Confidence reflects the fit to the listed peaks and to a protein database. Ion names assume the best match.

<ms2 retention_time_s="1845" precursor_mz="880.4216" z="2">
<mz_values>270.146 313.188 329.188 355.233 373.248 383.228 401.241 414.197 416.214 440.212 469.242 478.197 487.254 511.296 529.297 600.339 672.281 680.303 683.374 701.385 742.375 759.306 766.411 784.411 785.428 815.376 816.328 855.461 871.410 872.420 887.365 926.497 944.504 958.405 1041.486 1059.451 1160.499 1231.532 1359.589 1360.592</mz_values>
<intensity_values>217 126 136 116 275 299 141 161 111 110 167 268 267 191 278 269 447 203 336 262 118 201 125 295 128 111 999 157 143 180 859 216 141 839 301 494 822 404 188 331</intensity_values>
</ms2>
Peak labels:
b3-H2O: 270.146
internal-IQA: 313.188
b4-H2O: 383.228
b4: 401.241
internal-SSIQ: 416.214
y4: 478.197
b5: 529.297
b6: 600.339
y6: 672.281
y14²⁺: 680.303
b7-H2O: 683.374
b7: 701.385
y7: 759.306
b8-H2O: 784.411
y8: 816.328
b9-H2O: 855.461
precursor-H2O²⁺: 871.410
y9: 887.365
b10-H2O: 926.497
b10: 944.504
y10: 958.405
y11: 1059.451
y12: 1160.499
y13: 1231.532
y14: 1359.589
Call: ISSIQATTAAGSGHPTSC(+71.04)
Confidence: near certain, 99%
Elemental formula: C71H118N22O28S; Mass error: +4.5 ppm; Intensity explained: 76%; Cleavages seen: 10 of 17; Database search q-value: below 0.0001; From protein: Transketolase (TKT, P29401); Protein positions: 24-41; Taxon: Homo sapiens; Neutral mass: 1758.829 Da; Specificity: one end was not made by the enzyme

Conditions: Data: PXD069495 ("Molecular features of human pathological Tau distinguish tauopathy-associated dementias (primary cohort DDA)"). Origin (species): Homo sapiens. Recorded for this sample: material: cerebral cortex; clinical group: chronic traumatic encephalopathy; extract: sarkosyl-insoluble fraction. Digestion: trypsin. The instrument used was timsTOF Pro.